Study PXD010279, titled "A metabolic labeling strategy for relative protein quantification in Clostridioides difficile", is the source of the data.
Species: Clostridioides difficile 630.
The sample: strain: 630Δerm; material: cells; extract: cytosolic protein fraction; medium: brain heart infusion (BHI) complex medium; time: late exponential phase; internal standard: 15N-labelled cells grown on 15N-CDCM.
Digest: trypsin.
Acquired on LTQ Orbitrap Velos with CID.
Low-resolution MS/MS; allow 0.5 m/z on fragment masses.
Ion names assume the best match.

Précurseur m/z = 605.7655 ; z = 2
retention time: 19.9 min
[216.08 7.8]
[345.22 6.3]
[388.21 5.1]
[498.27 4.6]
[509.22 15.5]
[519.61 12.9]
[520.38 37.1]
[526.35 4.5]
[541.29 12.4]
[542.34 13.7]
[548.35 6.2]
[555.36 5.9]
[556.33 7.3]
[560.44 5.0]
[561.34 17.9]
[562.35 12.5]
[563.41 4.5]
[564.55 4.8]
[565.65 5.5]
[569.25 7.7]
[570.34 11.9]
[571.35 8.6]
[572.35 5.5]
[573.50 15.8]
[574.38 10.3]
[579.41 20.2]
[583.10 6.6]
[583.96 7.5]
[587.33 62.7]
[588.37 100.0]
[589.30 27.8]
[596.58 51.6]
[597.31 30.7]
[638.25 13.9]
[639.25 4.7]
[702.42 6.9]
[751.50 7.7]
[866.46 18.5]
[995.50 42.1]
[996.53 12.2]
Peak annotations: y4 at 509.22; y5 +E at 638.25; y6 +L at 751.50; y7 +D at 866.46; y8 +E at 995.50; y8^2 at 498.27; b2 +SQ at 216.08; b3 +E at 345.22; b5 +DL at 573.50; b6 +E at 702.42; b5-H2O at 555.36; b5-NH3 at 556.33; precursor-H2O^2 at 596.58; y5+i at 639.25; y8+i at 996.53
Proposed sequence: SQEDLENM[+15.9949]TK
Certainty: 99%
Mods: oxidation on M8 | Calculated mass: 1209.5183 Da | Explained intensity: 33% | Source protein: Diguanylate kinase signaling protein (CD630_07070, Q189Q1) | Location: 329-338 | Residues whose order the peaks leave open: S1-Q2, N7-K10